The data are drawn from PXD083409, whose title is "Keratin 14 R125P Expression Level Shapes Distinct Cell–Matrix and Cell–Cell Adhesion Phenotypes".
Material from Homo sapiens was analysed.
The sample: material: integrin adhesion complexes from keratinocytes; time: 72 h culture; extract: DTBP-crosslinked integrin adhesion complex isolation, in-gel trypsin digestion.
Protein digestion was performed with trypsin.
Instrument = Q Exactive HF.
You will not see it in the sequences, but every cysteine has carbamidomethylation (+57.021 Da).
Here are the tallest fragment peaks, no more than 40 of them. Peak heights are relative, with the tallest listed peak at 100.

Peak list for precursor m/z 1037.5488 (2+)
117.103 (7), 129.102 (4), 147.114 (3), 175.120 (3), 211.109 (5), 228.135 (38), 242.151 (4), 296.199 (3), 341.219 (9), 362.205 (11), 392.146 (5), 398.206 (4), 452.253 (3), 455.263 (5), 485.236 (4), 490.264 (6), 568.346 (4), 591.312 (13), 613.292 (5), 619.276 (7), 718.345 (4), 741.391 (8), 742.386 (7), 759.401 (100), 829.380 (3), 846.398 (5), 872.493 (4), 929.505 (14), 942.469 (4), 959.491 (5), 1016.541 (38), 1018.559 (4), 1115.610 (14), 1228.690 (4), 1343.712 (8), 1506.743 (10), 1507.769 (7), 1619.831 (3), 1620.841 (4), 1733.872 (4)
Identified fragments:
ion	m/z
y1 +K	147.114
y3 +SQ	362.205
y4 +Q	490.264
y5 +T	591.312
y7 +PA	759.401
y8 +I	872.493
y9 +G	929.505
y10 +S	1016.541
y11 +V	1115.610
y12 +L	1228.690
y13 +D	1343.712
y14 +M(diox)	1506.743
y15 +L	1619.831
y16 +N	1733.872
b2 +VQ	228.135
b3 +L	341.219
b4 +N	455.263
b5 +L	568.346
b7 +M(diox)D	846.398
b8 +L	959.491
y1-18	129.102
y7-18	741.391
b2-17	211.109
b7-17	829.380
b8-17	942.469
internal QL	242.151
internal PATQ	398.206
internal PATQS	485.236
internal PATQSQ	613.292
y15+i	1620.841
Candidate peptides:
* VQLNLM(diox)DLVSGIPATQSQK [90%]
Modifications: dioxidation on M6
Calculated mass: 2073.0776 Da
Matched intensity: 87%
Backbone bonds with an ion: 15 of 18
From protein: Laminin subunit beta-3 (LAMB3, Q13751)
Organism: Homo sapiens